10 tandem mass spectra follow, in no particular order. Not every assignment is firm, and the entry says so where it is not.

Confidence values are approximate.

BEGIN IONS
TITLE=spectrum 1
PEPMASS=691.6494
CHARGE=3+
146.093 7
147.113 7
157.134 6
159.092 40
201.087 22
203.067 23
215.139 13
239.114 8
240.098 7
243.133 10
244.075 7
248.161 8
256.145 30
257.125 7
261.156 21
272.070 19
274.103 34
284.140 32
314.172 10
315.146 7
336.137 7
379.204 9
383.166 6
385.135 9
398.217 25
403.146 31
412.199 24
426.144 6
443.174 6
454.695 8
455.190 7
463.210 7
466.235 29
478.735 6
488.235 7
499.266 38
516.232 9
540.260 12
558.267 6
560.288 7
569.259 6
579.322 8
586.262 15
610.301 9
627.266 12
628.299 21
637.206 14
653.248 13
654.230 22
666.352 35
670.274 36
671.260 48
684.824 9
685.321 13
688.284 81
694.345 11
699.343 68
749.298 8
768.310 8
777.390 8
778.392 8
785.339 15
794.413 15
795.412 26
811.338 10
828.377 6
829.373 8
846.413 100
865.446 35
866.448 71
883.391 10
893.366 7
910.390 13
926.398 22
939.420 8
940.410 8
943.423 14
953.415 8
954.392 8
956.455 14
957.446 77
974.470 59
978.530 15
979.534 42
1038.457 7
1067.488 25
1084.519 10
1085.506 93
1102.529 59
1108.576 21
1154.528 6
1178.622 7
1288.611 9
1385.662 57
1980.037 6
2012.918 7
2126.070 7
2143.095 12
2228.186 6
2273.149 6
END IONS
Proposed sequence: QC(+57.02)K(+43.01)NNPWQQFAETHNK (0.80) or (+43.01)-QC(+57.02)KNNPWQQFAETHNK (0.05)
Peak assignments (top candidate): y1+ 147.113; immonium W 159.092; int AE 201.087; int TH 239.114; int PW-CO 256.145; int QQ 257.125; y2+ 261.156; b2-NH3+ 272.070; int PW 284.140; int WQ 315.146; b5-NH3++ 336.137; y3+ 398.217; int PWQ 412.199; b3-NH3+ 443.174; y8-H2O++ 478.735; y4+ 499.266; int PWQQ 540.260; y5-H2O+ 610.301; y5+ 628.299; b5-H2O+ 670.274; b5-NH3+ 671.260; y11-NH3++ 684.824; y11-NH3++ 13C 685.321; b5+ 688.284; y6+ 699.343; b6-NH3+ 768.310; b6+ 785.339; y7+ 846.413; b7-H2O+ 953.415; b7-NH3+ 954.392; y8-H2O+ 956.455; y8-NH3+ 957.446; y8+ 974.470; y9-H2O+ 1084.519; y9-NH3+ 1085.506; y9+ 1102.529; y10+ 1288.611; y11+ 1385.662

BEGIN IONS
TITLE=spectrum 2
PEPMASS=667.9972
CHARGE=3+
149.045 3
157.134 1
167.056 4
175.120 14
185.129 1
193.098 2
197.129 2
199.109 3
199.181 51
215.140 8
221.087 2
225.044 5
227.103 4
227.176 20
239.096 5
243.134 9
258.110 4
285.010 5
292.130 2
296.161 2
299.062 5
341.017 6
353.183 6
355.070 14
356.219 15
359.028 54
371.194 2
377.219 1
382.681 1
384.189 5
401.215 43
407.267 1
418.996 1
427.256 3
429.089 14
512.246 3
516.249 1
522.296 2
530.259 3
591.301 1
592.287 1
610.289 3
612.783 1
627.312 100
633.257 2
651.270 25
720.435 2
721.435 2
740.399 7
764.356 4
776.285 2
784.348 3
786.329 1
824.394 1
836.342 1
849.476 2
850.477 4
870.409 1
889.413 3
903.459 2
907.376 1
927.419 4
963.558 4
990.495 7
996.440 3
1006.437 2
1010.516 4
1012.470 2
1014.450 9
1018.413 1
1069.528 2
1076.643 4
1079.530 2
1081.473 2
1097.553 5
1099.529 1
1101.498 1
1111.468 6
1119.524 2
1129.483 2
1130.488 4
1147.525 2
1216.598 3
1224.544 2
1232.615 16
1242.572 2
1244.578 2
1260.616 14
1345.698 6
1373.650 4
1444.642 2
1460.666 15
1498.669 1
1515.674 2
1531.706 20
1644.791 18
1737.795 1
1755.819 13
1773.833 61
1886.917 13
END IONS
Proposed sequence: IIELAGYLDSYIPEPER and an aluminium ion in place of three protons (+23.958 Da), position not fixed by the fragments (0.90)
Peak assignments: y1+ 175.120; a2+ 199.181; b2+ 227.176; int AGY 292.130; b3+ 356.219; int ELAG 371.194; y6++ 382.681; y3-NH3+ 384.189; y3+ 401.215; int IELA 427.256; y10-H2O++ 612.783; y5-H2O+ 633.257; y5+ 651.270; y6+ 764.356; y7+ 927.419; y8-H2O+ 996.440; y8+ 1014.450; y9-H2O+ 1111.468; y9+ 1129.483; y10-H2O+ 1224.544; y10+ 1242.572; y12-H2O+ 1444.642; y13-H2O+ 1515.674

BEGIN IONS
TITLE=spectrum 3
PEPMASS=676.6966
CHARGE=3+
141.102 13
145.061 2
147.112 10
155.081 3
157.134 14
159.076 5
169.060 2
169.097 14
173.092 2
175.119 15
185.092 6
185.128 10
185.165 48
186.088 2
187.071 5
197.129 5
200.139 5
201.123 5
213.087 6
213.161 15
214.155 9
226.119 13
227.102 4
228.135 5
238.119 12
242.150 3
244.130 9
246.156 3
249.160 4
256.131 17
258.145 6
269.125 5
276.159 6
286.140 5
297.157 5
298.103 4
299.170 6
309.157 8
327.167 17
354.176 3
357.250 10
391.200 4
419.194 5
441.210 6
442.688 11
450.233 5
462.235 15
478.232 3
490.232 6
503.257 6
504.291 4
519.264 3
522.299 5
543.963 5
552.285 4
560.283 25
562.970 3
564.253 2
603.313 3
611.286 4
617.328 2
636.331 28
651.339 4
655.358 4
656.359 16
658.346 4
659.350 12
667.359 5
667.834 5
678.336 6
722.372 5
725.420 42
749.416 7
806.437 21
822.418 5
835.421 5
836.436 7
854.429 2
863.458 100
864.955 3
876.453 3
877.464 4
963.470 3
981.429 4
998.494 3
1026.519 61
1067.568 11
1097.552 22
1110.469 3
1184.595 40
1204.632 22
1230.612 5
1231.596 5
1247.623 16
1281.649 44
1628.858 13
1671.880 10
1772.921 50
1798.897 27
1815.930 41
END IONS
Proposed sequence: VLSGPQAKPAGDK(+57.02)AEFVEK (0.55) or VLSGPQAKPAGD(+57.02)KAEFVEK (0.20)
Peak assignments (top candidate): y1+ 147.112; a2+ 185.165; b2+ 213.161; int PAG 226.119; y2-H2O+ 258.145; y2+ 276.159; int PQA 297.157; int GPQA 354.176; y8-NH3++ 503.257; y4-H2O+ 504.291; y4+ 522.299; b7-NH3+ 636.331; y5+ 651.339; y6+ 722.372; y15++ 836.436; y16++ 864.955; y11-NH3+ 1230.612; y11+ 1247.623; y15+ 1671.880; y17-NH3+ 1798.897; y17+ 1815.930

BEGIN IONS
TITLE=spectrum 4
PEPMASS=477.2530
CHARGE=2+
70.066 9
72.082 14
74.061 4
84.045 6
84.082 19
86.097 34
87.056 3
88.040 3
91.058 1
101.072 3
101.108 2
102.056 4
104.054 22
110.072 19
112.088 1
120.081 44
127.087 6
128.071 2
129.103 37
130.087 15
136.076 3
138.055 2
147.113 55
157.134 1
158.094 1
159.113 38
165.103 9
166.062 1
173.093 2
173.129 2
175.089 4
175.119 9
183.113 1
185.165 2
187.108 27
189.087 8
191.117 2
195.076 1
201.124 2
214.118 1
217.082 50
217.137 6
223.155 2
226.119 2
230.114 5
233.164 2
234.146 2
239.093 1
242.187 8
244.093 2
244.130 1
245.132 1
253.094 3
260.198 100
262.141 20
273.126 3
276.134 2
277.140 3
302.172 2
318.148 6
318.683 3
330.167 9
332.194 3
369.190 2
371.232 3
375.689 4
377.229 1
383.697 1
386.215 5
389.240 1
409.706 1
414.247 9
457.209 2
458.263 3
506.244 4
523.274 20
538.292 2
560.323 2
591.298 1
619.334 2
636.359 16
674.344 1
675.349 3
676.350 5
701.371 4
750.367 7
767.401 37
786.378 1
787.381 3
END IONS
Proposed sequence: SVMLHRPN (0.98)
Peak assignments: immonium P 70.066; immonium V 72.082; immonium L/I 86.097; immonium N 87.056; immonium M 104.054; immonium H 110.072; immonium R-NH3 112.088; a2+ 159.113; b2+ 187.108; y2+ 230.114; y4++ 262.141; b3+ 318.148; y5++ 318.683; y3-NH3+ 369.190; y6-NH3++ 375.689; y3+ 386.215; y4-NH3+ 506.244; y4+ 523.274; int MLHR 538.292; y5-NH3+ 619.334; y5+ 636.359; y6-NH3+ 750.367; y6+ 767.401

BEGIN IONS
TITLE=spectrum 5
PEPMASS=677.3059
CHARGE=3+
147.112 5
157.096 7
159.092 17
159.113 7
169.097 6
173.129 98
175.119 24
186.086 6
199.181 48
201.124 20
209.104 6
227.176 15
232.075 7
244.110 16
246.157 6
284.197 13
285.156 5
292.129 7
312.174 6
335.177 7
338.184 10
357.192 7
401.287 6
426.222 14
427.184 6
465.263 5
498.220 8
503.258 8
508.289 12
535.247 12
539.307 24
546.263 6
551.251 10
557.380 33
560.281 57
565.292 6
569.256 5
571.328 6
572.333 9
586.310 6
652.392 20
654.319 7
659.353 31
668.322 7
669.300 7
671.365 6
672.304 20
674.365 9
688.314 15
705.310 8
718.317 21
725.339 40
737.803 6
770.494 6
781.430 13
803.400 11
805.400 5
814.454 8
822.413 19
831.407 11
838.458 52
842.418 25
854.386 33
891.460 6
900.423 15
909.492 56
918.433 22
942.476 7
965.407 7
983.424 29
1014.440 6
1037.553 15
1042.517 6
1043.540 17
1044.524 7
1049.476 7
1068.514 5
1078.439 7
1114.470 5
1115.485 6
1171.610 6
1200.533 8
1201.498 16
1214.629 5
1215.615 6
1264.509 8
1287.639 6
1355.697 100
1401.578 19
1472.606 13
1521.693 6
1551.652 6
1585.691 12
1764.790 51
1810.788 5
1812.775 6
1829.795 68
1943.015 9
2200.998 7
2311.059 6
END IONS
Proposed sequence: TVGWIAHWNEM(+15.99)HSEGMK as its M+1 isotope (0.90)
Peak assignments: y1+ 147.112; immonium W 159.092; a2+ 173.129; b2+ 201.124; y3+ 335.177; b5-H2O+ 539.307; y5+ 551.251; y6+ 688.314; y9-CH4SO+ 1014.440; y9+ 1078.439; y10+ 1264.509; y11+ 1401.578; y12+ 1472.606; y13-CH4SO+ 1521.693; y13+ 1585.691; y15-CH4SO+ 1764.790; y15-H2O+ 1810.788

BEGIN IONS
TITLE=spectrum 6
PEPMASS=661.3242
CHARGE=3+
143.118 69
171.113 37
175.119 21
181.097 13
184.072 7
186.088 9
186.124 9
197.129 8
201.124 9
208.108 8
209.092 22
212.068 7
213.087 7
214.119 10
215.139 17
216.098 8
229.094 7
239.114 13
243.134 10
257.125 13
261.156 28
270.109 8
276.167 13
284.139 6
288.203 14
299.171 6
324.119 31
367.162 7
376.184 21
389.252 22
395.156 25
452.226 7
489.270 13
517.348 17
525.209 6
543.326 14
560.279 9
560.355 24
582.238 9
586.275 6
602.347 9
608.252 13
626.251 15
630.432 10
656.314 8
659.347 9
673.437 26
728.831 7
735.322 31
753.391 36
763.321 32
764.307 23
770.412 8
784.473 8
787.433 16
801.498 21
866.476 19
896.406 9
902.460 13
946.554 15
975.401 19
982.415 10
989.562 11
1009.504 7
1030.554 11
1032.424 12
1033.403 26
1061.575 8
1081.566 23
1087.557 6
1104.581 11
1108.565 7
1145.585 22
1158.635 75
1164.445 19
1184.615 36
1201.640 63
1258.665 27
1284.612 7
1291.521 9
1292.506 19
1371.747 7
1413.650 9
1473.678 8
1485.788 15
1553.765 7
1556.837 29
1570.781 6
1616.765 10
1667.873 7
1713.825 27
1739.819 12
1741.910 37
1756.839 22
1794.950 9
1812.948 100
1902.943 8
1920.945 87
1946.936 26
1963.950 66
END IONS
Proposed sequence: QPDAMTHPDGMQIK(+43.01)ITR (0.90)
Peak assignments: y1+ 175.119; y3-H2O++ 186.124; b2-H2O+ 208.108; b2-NH3+ 209.092; int PDG 270.109; y2+ 276.167; b3-NH3+ 324.119; y3+ 389.252; b4-NH3+ 395.156; b5-H2O+ 525.209; y4-NH3+ 543.326; y4+ 560.355; b11-H2O++ 582.238; y5+ 673.437; b7-H2O+ 763.321; b7-NH3+ 764.307; y6-NH3+ 784.473; y6+ 801.498; b9-H2O+ 975.401; y8+ 989.562; b10-H2O+ 1032.424; b10-NH3+ 1033.403; y9-NH3+ 1087.557; y9+ 1104.581; b11-NH3+ 1164.445; y10-NH3+ 1184.615; y10+ 1201.640; b12-H2O+ 1291.521; b12-NH3+ 1292.506; y13-NH3+ 1553.765; y13+ 1570.781; y15-NH3+ 1739.819; y15+ 1756.839

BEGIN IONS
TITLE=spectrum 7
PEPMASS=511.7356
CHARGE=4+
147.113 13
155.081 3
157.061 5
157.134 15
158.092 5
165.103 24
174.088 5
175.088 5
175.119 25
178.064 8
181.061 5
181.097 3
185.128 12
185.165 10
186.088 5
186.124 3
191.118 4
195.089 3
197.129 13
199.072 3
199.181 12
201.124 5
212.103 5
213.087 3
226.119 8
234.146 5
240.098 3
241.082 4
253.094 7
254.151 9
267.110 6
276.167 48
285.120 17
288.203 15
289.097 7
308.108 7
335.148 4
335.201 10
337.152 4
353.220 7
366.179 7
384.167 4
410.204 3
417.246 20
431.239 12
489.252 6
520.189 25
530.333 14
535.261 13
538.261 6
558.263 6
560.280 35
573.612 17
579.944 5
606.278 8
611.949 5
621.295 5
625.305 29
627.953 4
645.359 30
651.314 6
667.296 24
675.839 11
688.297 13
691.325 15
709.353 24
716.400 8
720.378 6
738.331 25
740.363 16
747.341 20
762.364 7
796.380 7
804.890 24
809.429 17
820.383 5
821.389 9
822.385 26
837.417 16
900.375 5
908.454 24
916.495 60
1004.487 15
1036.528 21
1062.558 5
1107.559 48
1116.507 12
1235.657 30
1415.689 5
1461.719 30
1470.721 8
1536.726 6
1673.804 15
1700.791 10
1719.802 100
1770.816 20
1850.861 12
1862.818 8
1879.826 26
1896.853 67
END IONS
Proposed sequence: FC(+57.02)QEEDKATQRPYTS(+27.99)R (0.45) or FC(+57.02)QEEDKATQRPYT(+27.99)SR (0.40)
Peak assignments (top candidate): y1-NH3+ 158.092; y1+ 175.119; b2+ 308.108; y5+ 651.314; y11++ 675.839; b11-H2O++ 688.297; y12++ 740.363; y13-NH3++ 796.380; y13++ 804.890; y8+ 1036.528; y9+ 1107.559; y10+ 1235.657; y12-H2O+ 1461.719; y14-NH3+ 1719.802; y15-NH3+ 1879.826; y15+ 1896.853

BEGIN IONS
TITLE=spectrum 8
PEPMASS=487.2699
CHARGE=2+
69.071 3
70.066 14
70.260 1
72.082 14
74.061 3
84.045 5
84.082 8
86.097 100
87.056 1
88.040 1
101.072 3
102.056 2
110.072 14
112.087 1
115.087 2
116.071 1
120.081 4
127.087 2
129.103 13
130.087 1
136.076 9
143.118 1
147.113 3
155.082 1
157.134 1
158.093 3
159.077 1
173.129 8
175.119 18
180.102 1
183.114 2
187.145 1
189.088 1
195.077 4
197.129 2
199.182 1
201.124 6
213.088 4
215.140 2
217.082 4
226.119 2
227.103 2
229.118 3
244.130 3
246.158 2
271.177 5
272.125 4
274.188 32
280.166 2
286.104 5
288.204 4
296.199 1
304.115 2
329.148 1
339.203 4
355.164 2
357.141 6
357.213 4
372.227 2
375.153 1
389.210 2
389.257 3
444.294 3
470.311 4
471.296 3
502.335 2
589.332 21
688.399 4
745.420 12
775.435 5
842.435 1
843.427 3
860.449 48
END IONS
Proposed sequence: LDGLVTGNGK (0.40) or LSLDEQLR (0.10)
Peak assignments (top candidate): immonium V 72.082; immonium T 74.061; immonium K-NH3 84.082; immonium L/I 86.097; immonium N 87.056; immonium D 88.040; y1-H2O+ 129.103; y1-NH3+ 130.087; y1+ 147.113; int TG 159.077; a2+ 201.124; b2+ 229.118; y7+ 688.399; y8+ 745.420; y9-H2O+ 842.435; y9-NH3+ 843.427; y9+ 860.449

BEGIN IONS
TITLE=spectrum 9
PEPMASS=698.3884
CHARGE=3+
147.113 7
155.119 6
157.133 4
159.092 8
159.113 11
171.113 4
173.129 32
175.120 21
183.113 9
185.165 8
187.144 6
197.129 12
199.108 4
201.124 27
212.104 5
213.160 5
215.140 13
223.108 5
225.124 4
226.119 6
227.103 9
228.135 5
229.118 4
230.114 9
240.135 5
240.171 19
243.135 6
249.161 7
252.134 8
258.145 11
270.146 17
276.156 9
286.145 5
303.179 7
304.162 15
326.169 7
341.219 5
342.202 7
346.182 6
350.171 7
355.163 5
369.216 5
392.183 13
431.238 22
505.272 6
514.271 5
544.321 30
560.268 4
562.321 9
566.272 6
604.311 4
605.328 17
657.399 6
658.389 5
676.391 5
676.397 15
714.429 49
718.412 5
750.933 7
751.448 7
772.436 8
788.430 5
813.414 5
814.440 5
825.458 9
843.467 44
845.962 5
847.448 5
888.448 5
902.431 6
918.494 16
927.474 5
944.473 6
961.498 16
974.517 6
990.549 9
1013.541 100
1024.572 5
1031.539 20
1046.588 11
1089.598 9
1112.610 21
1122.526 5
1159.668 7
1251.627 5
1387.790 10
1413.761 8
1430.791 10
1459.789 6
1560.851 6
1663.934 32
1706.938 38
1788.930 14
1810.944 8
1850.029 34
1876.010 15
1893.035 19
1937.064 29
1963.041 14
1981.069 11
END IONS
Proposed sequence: LSSVYLDILKNELSAK(+43.01)EK (0.90)
Peak assignments: y1+ 147.113; a2+ 173.129; b2-H2O+ 183.113; b2+ 201.124; y2-H2O+ 258.145; b3-H2O+ 270.146; y2+ 276.156; int LDI 342.202; int SVY 350.171; b4-H2O+ 369.216; int YLD 392.183; y5+ 605.328; y11++ 658.389; y6+ 718.412; y13++ 772.436; b14++ 788.430; y7+ 847.448; y8-NH3+ 944.473; y8+ 961.498; y17++ 990.549; y9+ 1089.598; y12-NH3+ 1413.761; y12+ 1430.791; y14+ 1706.938; y16-NH3+ 1876.010; y16+ 1893.035; y17-NH3+ 1963.041

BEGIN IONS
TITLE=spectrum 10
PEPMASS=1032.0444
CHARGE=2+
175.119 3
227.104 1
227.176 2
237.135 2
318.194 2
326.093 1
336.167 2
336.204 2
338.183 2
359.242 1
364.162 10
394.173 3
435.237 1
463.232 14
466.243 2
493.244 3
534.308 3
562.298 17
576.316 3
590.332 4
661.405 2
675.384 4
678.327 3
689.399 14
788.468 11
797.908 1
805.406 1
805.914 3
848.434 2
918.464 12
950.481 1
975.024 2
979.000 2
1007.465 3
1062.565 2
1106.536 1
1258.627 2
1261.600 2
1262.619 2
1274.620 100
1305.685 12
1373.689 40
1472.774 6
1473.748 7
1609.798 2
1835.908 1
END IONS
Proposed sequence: ILPEHVVPAVTQSLENC(+57.02)R as its M+1 isotope (0.90)
Peak assignments: y1+ 175.119; int PE 227.104; b2+ 227.176; int HV 237.135; int HVV 336.204; int PEH 364.162; int PEHV 463.232; int PEHVV 562.298; b5+ 590.332; a6+ 661.405; b6+ 689.399; b7+ 788.468; y14++ 805.406; y14++ 13C 805.914; y16++ 918.464; y8+ 1007.465; y9+ 1106.536; y11+ 1274.620; y12+ 1373.689; y13+ 1472.774; y14+ 1609.798; y16+ 1835.908

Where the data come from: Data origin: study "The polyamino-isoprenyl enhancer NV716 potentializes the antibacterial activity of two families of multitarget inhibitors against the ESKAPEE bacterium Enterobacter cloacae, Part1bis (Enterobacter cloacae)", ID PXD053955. The sample was prepared from Enterobacter cloacae. For digestion, trypsin was used. The instrument used was Q Exactive Plus. Processing: isotope clusters collapsed and converted to charge 1; other peaks left as measured.